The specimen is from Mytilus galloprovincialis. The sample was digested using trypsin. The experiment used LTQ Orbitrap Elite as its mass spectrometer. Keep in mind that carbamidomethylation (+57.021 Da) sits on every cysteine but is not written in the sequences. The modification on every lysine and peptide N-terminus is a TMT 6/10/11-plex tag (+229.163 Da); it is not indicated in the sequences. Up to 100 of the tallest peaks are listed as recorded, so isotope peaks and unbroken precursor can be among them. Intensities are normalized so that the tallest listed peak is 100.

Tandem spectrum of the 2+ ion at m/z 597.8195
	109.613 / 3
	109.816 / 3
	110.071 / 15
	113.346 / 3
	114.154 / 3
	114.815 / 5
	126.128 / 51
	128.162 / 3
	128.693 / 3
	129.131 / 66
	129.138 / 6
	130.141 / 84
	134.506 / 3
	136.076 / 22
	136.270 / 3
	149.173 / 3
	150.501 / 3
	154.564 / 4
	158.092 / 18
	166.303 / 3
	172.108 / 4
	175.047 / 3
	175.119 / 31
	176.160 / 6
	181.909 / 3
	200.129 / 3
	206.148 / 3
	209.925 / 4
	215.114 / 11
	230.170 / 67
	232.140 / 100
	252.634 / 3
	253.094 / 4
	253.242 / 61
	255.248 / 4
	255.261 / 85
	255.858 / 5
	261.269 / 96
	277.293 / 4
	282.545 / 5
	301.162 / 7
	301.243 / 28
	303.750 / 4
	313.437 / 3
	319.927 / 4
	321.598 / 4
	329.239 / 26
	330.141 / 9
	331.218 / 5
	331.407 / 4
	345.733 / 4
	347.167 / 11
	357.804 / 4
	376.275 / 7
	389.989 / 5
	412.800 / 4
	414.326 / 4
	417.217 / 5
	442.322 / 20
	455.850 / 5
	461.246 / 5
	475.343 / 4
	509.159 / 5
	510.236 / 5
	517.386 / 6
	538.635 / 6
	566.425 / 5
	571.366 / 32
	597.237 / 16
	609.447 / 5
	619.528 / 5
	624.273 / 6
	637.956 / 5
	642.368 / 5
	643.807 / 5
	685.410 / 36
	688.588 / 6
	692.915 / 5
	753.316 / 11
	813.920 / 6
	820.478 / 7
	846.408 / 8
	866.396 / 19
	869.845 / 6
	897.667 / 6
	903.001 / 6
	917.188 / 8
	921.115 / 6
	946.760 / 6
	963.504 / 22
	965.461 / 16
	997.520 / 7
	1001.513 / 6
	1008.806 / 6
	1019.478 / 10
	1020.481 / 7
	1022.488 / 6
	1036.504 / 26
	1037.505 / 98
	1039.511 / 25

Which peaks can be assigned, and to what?
mz,ion
175.119,y1
232.140,y2
347.167,y3
510.236,y4
624.273,y5
753.316,y6
866.396,y7
329.239,b1
442.322,b2
571.366,b3
685.410,b4
963.504,b6
158.092,y1-NH3
215.114,y2-NH3
330.141,y3-NH3
301.243,a1
414.326,a2
136.076,Imm-Y
230.170,intact tag
126.128,reporter
129.131,reporter
129.138,reporter
130.141,reporter

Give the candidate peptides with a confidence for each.
VIENYN(deam)GR (99%)